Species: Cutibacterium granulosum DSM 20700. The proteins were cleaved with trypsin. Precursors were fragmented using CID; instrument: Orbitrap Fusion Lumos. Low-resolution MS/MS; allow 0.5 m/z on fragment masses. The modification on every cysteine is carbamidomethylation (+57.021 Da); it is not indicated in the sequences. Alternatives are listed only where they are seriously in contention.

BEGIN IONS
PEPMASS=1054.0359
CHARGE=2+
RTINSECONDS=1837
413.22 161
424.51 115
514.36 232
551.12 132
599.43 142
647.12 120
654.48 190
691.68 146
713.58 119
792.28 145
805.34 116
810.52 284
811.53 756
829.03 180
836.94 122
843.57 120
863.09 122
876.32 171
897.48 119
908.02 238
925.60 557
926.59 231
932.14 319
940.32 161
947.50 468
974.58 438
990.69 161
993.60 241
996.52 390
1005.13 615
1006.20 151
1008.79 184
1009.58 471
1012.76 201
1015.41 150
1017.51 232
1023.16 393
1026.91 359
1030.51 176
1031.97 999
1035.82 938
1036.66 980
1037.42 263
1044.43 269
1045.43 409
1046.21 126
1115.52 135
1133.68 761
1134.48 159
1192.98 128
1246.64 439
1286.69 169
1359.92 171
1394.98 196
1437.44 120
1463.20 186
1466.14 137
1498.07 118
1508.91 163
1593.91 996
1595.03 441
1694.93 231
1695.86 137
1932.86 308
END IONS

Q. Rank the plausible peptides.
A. FKHTPHLLGEAYNWHTR
Estimated probability: 0.99

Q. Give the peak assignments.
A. {"413.22": "y3 or b3", "514.36": "b4", "599.43": "y4", "713.58": "y5", "843.57": "b7-18", "876.32": "y6", "947.50": "y7", "974.58": "b8", "1045.43": "prec-18(2+)", "1115.52": "y9-18", "1133.68": "y9", "1134.48": "y9+i", "1246.64": "y10", "1359.92": "y11", "1394.98": "b12", "1508.91": "b13", "1593.91": "y13", "1595.03": "y13+i", "1694.93": "y14 or b14", "1932.86": "b16"}

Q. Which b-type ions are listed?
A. b4, b8, b12, b13 and b16.

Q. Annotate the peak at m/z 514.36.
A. m/z: 514.36 | Ion: b4 | Description: the first 4 residues (FKHT), charge 1+